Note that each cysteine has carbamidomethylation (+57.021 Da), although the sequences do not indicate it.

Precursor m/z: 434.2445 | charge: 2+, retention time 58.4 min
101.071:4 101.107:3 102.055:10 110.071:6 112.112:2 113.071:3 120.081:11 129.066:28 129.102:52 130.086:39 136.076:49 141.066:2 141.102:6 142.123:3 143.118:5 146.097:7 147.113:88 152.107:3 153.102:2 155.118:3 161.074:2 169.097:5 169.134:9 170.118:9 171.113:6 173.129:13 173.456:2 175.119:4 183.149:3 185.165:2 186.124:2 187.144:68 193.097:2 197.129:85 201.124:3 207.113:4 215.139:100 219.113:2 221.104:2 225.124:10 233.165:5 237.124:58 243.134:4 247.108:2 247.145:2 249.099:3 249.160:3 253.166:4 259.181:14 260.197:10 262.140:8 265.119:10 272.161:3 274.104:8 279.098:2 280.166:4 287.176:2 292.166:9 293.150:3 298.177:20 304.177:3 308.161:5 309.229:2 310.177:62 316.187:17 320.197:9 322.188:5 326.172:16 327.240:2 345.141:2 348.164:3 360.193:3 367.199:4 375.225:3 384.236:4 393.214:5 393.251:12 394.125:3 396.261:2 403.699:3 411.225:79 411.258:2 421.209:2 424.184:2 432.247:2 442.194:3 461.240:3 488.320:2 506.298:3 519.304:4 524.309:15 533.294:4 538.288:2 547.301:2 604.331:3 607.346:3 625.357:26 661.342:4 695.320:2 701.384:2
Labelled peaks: y1 147.113, y2 310.177, y3 411.225, y4 524.309, y5 625.357, b2 243.134, y1-H2O 129.102, y1-NH3 130.086, y2-H2O 292.166, y2-NH3 293.150, y3-H2O 393.214, y4-H2O 506.298, y5-H2O 607.346, y5-H2O 2+ 304.177, b2-H2O 225.124, b3-H2O 326.172, a1 102.055, a2 215.139, a3 316.187, internal-TY-CO 237.124, internal-TY-H2O 247.108, internal-TY 265.119, imm(K) 101.107, imm(Y) 136.076
Peptide: EITITYK [0.98]
Chemical formula: C40H66N8O13
Monoisotopic mass: 866.4749 Da
Error: -0.6 ppm
Matched intensity: 57%
Backbone bonds with an ion: 5 of 6
Protein match: MORN repeat protein (HMPREF0397_1393, D5RDV8)
Location: 50-56
Taxon: Fusobacterium nucleatum
Order taken from the database: E1-I2

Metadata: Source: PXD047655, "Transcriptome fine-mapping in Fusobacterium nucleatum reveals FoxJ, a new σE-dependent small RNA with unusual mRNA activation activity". Material from Fusobacterium nucleatum subsp. nucleatum ATCC 23726 was analysed. The sample: strain: ATCC 23726; material: cells; genome: NZ_CP028109.1. enzyme=trypsin. Recorded with HCD fragmentation (instrument: Orbitrap Fusion).